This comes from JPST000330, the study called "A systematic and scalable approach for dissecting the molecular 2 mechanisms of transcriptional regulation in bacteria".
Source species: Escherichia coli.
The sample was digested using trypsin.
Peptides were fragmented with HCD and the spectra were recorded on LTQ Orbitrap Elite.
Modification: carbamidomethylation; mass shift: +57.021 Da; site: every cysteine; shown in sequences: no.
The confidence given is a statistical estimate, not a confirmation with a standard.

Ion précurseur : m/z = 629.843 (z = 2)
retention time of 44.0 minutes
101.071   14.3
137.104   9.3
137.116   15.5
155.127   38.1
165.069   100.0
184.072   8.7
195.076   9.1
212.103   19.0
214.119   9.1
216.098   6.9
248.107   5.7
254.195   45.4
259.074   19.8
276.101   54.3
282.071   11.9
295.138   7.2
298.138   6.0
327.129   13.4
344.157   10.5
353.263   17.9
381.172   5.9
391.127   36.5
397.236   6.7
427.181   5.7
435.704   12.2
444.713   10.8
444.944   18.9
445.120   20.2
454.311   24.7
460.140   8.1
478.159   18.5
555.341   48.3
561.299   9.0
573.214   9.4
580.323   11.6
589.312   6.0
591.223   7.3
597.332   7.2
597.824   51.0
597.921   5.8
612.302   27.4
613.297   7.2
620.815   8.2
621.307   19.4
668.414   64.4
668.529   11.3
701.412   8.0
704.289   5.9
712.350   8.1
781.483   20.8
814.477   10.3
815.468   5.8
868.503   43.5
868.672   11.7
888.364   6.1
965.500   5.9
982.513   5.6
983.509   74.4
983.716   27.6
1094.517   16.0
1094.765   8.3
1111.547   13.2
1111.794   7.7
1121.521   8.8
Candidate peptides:
1. M(+15.99)QDSILTTVVK(+8.01) | 0.99
Mods: oxidation on M1 and a heavy SILAC label on K11; Molecular formula: C47[13C]6H95N11[15N]2O19S; Calculated monoisotopic mass: 1257.6730 Da; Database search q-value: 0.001; Protein match: Thioredoxin/glutathione peroxidase BtuE (btuE, P06610); Residues: 1-11; Protein's organism: Escherichia coli; Order not shown by the fragments: M1-Q2, I5-T7
Fragment annotation:
101.071   14.3 [Imm-Q]
137.104   9.3 [?]
137.116   15.5 [y(1)-H2O]
155.127   38.1 [y(1)]
165.069   100.0 [?]
184.072   8.7 [?]
195.076   9.1 [?]
212.103   19.0 [b(2)-CH4SO]
214.119   9.1 [?]
216.098   6.9 [?]
248.107   5.7 [a(2)]
254.195   45.4 [y(2)]
259.074   19.8 [b(2)-NH3]
276.101   54.3 [b(2)]
282.071   11.9 [?]
295.138   7.2 [?]
298.138   6.0 [?]
327.129   13.4 [b(3)-CH4SO]
344.157   10.5 [?]
353.263   17.9 [y(3)]
381.172   5.9 [?]
391.127   36.5 [b(3)]
397.236   6.7 [?]
427.181   5.7 [?]
435.704   12.2 [?]
444.713   10.8 [?]
444.944   18.9 [?]
445.120   20.2 [?]
454.311   24.7 [y(4)]
460.140   8.1 [?]
478.159   18.5 [b(4)]
555.341   48.3 [?]
561.299   9.0 [?]
573.214   9.4 [?]
580.323   11.6 [?]
589.312   6.0 [?]
591.223   7.3 [?]
597.332   7.2 [?]
597.824   51.0 [?]
597.921   5.8 [?]
612.302   27.4 [?]
613.297   7.2 [?]
620.815   8.2 [?]
621.307   19.4 [?]
668.414   64.4 [?]
668.529   11.3 [?]
701.412   8.0 [?]
704.289   5.9 [?]
712.350   8.1 [?]
781.483   20.8 [?]
814.477   10.3 [?]
815.468   5.8 [?]
868.503   43.5 [?]
868.672   11.7 [?]
888.364   6.1 [?]
965.500   5.9 [?]
982.513   5.6 [?]
983.509   74.4 [?]
983.716   27.6 [?]
1094.517   16.0 [?]
1094.765   8.3 [?]
1111.547   13.2 [?]
1111.794   7.7 [?]
1121.521   8.8 [?]